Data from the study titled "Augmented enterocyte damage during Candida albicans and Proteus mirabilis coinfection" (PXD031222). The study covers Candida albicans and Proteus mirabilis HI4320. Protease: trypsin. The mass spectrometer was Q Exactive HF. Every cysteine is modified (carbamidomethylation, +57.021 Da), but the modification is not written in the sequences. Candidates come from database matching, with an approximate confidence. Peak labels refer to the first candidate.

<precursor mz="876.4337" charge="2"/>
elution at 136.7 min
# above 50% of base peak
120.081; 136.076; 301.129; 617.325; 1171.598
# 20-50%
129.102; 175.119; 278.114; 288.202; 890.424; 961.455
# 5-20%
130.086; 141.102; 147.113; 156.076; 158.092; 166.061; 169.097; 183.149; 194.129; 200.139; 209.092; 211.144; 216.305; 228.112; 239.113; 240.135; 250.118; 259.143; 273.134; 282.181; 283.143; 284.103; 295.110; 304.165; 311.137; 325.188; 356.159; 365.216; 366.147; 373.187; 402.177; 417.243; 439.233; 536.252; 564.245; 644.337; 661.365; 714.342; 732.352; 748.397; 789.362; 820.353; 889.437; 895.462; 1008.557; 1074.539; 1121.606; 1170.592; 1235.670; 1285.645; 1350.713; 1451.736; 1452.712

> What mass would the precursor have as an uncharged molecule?
First m/z − 1.00728, then × 2: 1750.853 Da.

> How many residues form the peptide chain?
16 amino acid residues.

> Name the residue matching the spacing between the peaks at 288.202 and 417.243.
A difference of 129.041 is observed; it matches glutamate (E), residue mass 129.043.

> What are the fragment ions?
[(175.119, "y1 +R"), (288.202, "y2 +L"), (417.243, "y3 +E"), (617.325, "y5 +AE"), (732.352, "y6 +N[Deamidated]"), (789.362, "y7 +G"), (890.424, "y8 +T"), (961.455, "y9 +A"), (1074.539, "y10 +L"), (1171.598, "y11 +P"), (1285.645, "y12 +N"), (304.165, "b3 +VGF"), (158.092, "y1-NH3"), (714.342, "y6-H2O"), (564.245, "b5-NH3"), (129.102, "a2"), (183.149, "PL-CO internal"), (211.144, "PL internal"), (250.118, "YN-CO internal"), (278.114, "YN internal"), (282.181, "PLA internal"), (283.143, "FY-CO internal"), (311.137, "FY internal"), (325.188, "NPL internal"), (120.081, "imm. F"), (136.076, "imm. Y")]

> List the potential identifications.
#1 VGFYNPLATGN[Deamidated]AEELR [near certain]

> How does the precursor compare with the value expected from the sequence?
m/z calculated: 876.4336. Resulting error: +0.1 ppm.